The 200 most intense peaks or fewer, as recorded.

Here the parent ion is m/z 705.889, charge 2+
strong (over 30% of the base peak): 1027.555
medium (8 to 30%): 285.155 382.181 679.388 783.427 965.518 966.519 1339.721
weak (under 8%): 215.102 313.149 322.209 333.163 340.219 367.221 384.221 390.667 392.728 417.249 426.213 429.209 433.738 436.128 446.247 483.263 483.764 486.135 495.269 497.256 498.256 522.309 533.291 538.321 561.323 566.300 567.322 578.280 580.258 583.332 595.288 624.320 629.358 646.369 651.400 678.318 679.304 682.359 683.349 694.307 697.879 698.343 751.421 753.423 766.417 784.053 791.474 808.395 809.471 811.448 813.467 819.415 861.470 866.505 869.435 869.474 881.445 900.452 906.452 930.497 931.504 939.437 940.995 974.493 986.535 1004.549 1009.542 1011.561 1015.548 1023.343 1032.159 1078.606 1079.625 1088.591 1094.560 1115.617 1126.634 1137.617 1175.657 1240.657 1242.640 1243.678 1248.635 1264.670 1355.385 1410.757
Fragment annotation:
1027.555,y9
783.427,y7
285.155,b3
382.181,internal-PFH
679.388,internal-PFHLAL
1339.721,y12
931.504,b9-H2O
384.221,b4
646.369,y6
495.269,internal-PFHL
533.291,y5
1410.757,precursor
1009.542,y9-H2O
766.417,y7-NH3
566.300,internal-PFHLA
1126.634,y10
629.358,y6-NH3
930.497,y8
861.470,b8-NH3
1240.657,y11
624.320,b12-NH3^2
1264.670,b12
Candidate: AVNVPFHLALSDK
Estimated confidence: firm, 99%
Modified residues: none
Molecular formula: C65H103N17O18
Theoretical neutral mass: 1409.7667 Da
Matched intensity: 51%
Bond coverage: 9 of 12
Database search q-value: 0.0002
Source protein: Rab3 GTPase-activating protein non-catalytic subunit (Rab3gap2, Q8BMG7)
Protein positions: 532-544

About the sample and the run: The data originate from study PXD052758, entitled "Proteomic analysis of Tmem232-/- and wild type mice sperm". Biological source: Mus musculus. The sample: material: sperm from caudal epididymis; time: 8 weeks old; multiplexed genotypes: Tmem232 knockout and wild type. The enzyme used for digestion was trypsin. The data come from timsTOF Pro. Fragments with a clear isotope pattern were recalculated as singly charged ions.